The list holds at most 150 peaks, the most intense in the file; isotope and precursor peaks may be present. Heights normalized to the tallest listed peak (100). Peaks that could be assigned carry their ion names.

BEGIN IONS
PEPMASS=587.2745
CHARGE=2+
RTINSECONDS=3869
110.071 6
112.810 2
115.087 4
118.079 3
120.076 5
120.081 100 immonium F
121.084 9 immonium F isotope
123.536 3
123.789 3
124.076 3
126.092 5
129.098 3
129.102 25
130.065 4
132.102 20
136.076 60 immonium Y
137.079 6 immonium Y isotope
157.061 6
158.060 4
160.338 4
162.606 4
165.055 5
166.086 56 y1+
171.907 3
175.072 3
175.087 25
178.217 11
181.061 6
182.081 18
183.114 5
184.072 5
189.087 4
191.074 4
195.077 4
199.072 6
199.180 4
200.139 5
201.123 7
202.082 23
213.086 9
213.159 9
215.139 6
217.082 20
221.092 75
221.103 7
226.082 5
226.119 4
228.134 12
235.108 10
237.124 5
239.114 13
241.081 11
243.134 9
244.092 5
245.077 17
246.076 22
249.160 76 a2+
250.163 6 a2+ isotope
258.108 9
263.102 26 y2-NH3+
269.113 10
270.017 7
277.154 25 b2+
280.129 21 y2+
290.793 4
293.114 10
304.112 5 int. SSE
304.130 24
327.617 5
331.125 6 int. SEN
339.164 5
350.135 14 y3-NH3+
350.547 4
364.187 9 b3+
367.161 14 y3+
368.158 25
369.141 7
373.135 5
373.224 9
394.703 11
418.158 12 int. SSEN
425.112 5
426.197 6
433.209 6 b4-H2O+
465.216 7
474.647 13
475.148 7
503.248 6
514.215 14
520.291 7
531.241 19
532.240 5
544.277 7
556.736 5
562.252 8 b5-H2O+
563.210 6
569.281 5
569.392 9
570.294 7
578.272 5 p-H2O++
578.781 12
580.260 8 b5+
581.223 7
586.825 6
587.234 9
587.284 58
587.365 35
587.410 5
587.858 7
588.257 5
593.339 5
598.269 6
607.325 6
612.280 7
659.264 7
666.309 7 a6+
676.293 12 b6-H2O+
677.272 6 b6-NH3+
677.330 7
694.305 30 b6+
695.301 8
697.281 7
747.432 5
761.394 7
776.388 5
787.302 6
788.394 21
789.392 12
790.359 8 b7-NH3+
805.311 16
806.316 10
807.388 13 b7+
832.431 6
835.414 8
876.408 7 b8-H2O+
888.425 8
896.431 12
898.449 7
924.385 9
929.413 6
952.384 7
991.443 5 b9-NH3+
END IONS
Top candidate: LYSSENISNF 99%
Molecular formula: C52H76N12O19
Calculated mass: 1172.5350 Da
Share of listed intensity explained: 34%
Bonds covered: 7 of 9
Stretches of unproven order: L1-Y2, S4-E5

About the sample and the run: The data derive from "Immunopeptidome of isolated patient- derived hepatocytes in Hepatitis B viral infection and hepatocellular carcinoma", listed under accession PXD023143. Derived from Homo sapiens. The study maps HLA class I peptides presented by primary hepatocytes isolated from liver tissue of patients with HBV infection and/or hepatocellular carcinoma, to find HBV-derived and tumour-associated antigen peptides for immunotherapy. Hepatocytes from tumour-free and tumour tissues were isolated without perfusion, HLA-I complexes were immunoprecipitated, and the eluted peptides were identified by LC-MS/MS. Sample conditions: extract: HLA-I bound peptides (immunoprecipitation). The peptides were not produced by a protease digestion step. Fragmentation was carried out by HCD, with Orbitrap Fusion Lumos as the instrument.